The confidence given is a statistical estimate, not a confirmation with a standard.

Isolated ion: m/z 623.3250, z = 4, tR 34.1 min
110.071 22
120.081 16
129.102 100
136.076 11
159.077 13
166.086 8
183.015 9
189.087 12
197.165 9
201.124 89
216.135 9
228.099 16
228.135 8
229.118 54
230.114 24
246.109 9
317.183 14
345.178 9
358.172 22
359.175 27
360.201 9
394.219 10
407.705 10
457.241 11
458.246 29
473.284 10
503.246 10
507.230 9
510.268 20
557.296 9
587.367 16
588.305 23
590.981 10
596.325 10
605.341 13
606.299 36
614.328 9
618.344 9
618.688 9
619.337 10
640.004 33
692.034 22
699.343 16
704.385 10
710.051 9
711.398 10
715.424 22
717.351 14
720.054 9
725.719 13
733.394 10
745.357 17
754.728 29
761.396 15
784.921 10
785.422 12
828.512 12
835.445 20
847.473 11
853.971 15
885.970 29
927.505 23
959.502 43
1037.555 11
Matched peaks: 587.367 y6 | 715.424 y7 | 828.512 y8 | 711.398 y14++ | 784.921 y15++ | 835.445 y16++ | 557.296 y16+++ | 885.970 y17++ | 590.981 y17+++ | 959.502 y18++ | 640.004 y18+++ | 1037.555 y20++ | 692.034 y20+++ | 725.719 y21+++ | 754.728 y22+++ | 229.118 b2 | 699.343 b13++ | 853.971 y17-CH4SO++ | 927.505 y18-CH4SO++ | 201.124 a2 | 159.077 int TG | 189.087 int ST | 228.099 int STG-H2O | 246.109 int STG | 345.178 int STGV | 110.071 immonium H | 120.081 immonium F | 785.422 y15++ isotope
ID: VESTGVFTTM(ox)EKAGAHLQGGAKRV, probability 0.99
Elemental formula: C106H176N32O35S | Theoretical neutral mass: 2489.2697 Da | Precursor error: +0.5 ppm | Matched intensity: 51% | Protein match: Glyceraldehyde-3-phosphate dehydrogenase (GAPDH, P04406) | Location: 96-119 | Protein's organism: Homo sapiens | Order not shown by the fragments: V1-E2, G5-V6, E11-A13, G14-H16, G19-V24

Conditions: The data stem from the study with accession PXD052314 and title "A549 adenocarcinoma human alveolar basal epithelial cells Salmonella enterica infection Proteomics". The study covers Escherichia coli and Homo sapiens. The sample: strain: A549; material: cells. The samples were not digested with a protease. Spectra were acquired by HCD fragmentation; the instrument was Orbitrap Exploris 480.